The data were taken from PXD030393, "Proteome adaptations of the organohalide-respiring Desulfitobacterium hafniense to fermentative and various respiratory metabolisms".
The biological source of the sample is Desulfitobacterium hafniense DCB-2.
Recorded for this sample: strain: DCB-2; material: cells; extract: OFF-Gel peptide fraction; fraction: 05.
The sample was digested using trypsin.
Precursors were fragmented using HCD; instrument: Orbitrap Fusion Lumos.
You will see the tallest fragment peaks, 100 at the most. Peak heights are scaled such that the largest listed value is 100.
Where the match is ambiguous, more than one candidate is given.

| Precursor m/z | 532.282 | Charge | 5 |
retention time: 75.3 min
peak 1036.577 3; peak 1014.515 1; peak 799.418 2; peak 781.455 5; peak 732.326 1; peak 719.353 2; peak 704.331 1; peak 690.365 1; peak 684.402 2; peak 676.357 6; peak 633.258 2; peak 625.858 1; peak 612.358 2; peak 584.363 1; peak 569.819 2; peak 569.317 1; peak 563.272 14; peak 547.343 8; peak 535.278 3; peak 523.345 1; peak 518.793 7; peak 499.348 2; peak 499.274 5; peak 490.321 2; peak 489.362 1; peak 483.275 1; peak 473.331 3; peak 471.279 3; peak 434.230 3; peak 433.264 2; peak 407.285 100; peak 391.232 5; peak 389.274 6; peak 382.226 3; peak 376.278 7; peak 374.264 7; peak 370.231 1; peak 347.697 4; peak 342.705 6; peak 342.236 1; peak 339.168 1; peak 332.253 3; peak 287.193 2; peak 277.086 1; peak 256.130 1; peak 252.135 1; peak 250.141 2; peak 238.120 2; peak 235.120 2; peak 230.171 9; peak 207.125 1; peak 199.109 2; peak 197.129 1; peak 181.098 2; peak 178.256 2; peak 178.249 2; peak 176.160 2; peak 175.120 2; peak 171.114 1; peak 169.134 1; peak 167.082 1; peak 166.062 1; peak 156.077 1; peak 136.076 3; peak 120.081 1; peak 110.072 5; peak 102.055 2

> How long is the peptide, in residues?
Residue count: 21.

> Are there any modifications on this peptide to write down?
Yes; a TMT 6/10/11-plex tag on the N-terminus, oxidation on M2, oxidation on M9 and a TMT 6/10/11-plex tag on K21.

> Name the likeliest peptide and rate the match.
(tmt)-GM(ox)ELPTASM(ox)EVITPSAPHGNK(tmt)
How sure: 99%
Could also be: none

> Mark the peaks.
immonium E at 102.055, immonium H at 110.072, whole tag at 230.171, internal-PSA-H2O at 238.120, internal-PSA at 256.130, b1+ at 287.193, y4++ at 342.705, b2-CH4SO+ at 370.231, y1+ at 376.278, y5++ at 391.232, b2+ at 434.230, y2+ at 490.321, b3-CH4SO+ at 499.274, y8++ at 518.793, a3+ at 535.278, y3+ at 547.343, b3+ at 563.272, y9++ at 569.317, b4-CH4SO+ at 612.358, y10++ at 625.858, internal-PTASM(ox)E at 633.258, b4+ at 676.357, y4+ at 684.402, y5+ at 781.455, b8-H2O+ at 1014.515, y8+ at 1036.577

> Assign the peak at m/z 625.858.
That peak, m/z 625.858, is y10++: the last 10 residues (ITPSAPHGNK), charge 2+.